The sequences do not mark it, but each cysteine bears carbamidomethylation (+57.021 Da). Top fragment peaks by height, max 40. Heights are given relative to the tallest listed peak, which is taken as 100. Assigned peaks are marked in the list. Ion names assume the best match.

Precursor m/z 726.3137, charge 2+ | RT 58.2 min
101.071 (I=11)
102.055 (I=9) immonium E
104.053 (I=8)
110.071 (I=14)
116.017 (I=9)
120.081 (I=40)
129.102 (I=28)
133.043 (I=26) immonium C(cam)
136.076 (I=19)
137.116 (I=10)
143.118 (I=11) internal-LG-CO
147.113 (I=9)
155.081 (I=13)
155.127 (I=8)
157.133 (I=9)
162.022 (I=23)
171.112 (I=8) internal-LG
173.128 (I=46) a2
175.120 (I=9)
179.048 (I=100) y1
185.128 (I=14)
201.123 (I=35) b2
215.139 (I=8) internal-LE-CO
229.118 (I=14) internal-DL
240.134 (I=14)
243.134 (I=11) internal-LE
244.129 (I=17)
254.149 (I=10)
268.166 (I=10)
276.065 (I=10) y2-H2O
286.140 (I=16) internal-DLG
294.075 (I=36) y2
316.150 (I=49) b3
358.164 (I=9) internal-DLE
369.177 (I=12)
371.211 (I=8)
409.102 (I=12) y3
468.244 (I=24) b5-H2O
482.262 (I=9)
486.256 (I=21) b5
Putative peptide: TVDLGISDLEDDC (0.99)
Mods: only the fixed ones | Formula: C58H94N14O27S | Calculated mass: 1450.6134 Da | Mass error: -0.3 ppm | Matched intensity: 59% | From protein: ATP-dependent RNA helicase DDX55 (DDX55, Q8NHQ9) | Residues: 588-600 | Neutral mass: 1450.613 Da

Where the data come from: Sample organism: Homo sapiens. Conditions of this sample: strain: HEK293T; material: nuclear extract pull-down; extract: mononucleosome pull-down, in-gel digest; bait: H2AK119ub1 mononucleosome and unmodified H2A mononucleosome mixed. The peptides come from proteins digested with trypsin. MS/MS on Q Exactive, fragmentation by HCD.